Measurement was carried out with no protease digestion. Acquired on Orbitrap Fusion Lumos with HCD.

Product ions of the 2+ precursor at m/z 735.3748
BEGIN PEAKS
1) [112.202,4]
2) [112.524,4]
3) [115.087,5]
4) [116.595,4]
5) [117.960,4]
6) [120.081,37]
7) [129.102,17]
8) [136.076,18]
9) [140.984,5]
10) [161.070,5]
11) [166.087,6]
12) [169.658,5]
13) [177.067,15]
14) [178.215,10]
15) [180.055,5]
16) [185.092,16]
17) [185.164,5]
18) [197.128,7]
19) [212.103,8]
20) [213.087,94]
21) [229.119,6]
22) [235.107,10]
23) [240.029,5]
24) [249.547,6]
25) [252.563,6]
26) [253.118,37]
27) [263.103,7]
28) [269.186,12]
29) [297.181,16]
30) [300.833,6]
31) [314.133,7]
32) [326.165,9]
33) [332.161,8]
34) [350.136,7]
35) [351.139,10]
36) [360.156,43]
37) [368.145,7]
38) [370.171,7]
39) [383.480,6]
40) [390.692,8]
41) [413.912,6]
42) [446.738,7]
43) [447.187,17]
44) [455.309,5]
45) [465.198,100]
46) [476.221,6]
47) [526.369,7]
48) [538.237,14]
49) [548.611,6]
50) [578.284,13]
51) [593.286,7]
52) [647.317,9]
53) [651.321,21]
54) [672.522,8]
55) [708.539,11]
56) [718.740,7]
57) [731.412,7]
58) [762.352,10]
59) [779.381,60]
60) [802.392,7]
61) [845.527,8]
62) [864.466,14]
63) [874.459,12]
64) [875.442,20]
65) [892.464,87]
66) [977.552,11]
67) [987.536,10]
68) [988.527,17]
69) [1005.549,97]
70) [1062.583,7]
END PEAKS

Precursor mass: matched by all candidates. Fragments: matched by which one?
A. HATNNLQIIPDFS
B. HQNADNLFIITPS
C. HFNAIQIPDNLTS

The answer is HATNNLQIIPDFS, option A. b and y ions with a match: 11 for A, 0 for B and 0 for C.

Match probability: 99%
What each peak is:
253.118 → y2
368.145 → y3
465.198 → y4
578.284 → y5
538.237 → b5
651.321 → b6
326.165 → b6(2+)
779.381 → b7
892.464 → b8
446.738 → b8(2+)
1005.549 → b9
235.107 → y2-H2O
350.136 → y3-H2O
447.187 → y4-H2O
802.392 → y7-NH3
762.352 → b7-NH3
874.459 → b8-H2O
875.442 → b8-NH3
987.536 → b9-H2O
988.527 → b9-NH3
864.466 → a8
977.552 → a9
185.092 → internal-PD-CO
213.087 → internal-PD
263.103 → internal-DF
360.156 → internal-PDF
120.081 → immonium F